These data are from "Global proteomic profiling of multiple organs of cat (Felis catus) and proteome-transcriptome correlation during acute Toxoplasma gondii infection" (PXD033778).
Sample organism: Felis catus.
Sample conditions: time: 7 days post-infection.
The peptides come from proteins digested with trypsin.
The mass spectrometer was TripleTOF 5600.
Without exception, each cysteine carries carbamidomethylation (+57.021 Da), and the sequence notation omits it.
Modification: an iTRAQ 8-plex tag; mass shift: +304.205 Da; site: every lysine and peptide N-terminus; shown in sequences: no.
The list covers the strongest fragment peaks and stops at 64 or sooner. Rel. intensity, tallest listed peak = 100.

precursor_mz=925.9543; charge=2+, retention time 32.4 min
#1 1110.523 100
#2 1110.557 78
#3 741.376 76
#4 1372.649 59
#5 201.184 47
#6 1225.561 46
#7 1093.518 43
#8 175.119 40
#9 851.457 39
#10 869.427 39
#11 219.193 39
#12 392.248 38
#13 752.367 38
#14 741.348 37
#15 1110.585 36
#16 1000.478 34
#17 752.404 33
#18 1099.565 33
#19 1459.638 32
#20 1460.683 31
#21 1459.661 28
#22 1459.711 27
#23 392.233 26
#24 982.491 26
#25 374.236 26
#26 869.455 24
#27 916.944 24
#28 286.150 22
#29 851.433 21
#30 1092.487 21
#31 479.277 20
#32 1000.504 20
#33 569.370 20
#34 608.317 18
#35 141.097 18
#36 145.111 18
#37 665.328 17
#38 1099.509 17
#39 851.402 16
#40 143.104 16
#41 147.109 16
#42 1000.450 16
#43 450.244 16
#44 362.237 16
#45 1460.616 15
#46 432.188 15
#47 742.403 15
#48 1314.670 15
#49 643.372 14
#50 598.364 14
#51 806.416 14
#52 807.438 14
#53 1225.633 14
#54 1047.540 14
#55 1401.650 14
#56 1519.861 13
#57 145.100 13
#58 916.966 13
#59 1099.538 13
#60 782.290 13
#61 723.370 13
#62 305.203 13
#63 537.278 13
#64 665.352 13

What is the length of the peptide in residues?
The peptide is 14 residues long.

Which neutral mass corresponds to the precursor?
(m/z − 1.00728) × 2 = 1849.894 Da.

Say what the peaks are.
175.12: y1, 286.15: y2-17, 392.25: b1, 450.24: y3, 479.28: b2, 537.28: y4, 608.32: y5, 665.33: y6, 723.37: b4-18, 741.38: b4, 752.37: y7, 851.43: y8, 869.43: b5, 916.94: precursor-18^2+, 982.49: y9, 1000.48: b6, 1093.52: y10-17, 1099.54: b7, 1110.52: y10, 1225.56: y11, 1372.65: y12, 1401.65: b11, 1459.66: y13

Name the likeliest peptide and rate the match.
SSFDQMVSGASFQR
Match probability: 0.99

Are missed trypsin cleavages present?
The peptide contains none.

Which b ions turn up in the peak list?
b1, b2, b4, b5, b6, b7 and b11.